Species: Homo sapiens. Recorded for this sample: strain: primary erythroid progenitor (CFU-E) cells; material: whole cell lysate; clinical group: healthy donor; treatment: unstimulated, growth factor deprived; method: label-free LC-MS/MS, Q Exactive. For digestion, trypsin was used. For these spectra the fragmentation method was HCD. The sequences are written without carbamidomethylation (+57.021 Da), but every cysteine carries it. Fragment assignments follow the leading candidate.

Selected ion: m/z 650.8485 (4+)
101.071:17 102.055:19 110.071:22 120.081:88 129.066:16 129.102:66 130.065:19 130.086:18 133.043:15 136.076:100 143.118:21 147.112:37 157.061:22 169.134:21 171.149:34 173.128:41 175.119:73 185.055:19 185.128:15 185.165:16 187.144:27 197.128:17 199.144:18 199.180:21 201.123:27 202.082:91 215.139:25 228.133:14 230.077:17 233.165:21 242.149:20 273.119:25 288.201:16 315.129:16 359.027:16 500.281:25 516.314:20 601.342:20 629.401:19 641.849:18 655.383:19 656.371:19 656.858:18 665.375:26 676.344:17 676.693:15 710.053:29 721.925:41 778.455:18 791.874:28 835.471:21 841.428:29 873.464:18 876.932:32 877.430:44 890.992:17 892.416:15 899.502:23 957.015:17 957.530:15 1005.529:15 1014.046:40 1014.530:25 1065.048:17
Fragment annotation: 175.119 y1 +R, 516.314 y4 +NKV, 629.401 y5 +L, 873.464 y7 +ED, 601.342 y10^2 +SLK, 665.375 y11^2 +Q, 721.925 y12^2 +I, 778.455 y13^2 +L, 835.471 y14^2 +N, 899.502 y15^2 +Q, 957.015 y16^2 +N(+0.98), 1014.046 y17^2 +N, 710.053 y18^3 +T, 202.082 b2 +SN, 273.119 b3 +A, 656.371 y11-H2O^2, 656.858 y11-NH3^2, 890.992 y15-NH3^2, 1005.529 y17-NH3^2, 185.055 b2-NH3, 101.071 Imm-Q, 102.055 Imm-E
Proposed peptide: SNASLTNN(+0.98)QNLIQSLKEDLNKVR
Certainty: leaning, 70%
Also possible: SNASLTN(+0.98)NQNLIQSLKEDLNKVR - doubtful, 20%; SNASLTNNQ(+0.98)NLIQSLKEDLNKVR - doubtful, 10%
Too few site-determining ions to place the modification firmly.
Species: Homo sapiens